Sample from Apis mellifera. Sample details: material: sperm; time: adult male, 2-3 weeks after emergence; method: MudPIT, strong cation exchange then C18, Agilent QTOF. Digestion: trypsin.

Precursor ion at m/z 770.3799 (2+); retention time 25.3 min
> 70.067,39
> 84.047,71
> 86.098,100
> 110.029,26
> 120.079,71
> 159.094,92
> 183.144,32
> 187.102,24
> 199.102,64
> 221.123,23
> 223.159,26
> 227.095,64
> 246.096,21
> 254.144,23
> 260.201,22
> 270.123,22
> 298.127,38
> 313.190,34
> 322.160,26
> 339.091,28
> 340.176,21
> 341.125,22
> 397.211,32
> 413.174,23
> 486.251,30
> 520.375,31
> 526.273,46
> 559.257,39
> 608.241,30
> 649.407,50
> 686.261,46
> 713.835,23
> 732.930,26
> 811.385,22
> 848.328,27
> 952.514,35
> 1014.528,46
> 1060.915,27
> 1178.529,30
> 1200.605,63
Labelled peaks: 70.067 is P immonium | 84.047 is E-18 immonium | 86.098 is L/I immonium | 120.079 is F immonium | 159.094 is W immonium | 260.201 is y2 | 526.273 is b4 | 649.407 is y5 | 1014.528 is y8 | 1200.605 is y9
Putative peptide: LPEWYSDEIFIK (fair)
Measured neutral mass: 1538.745 Da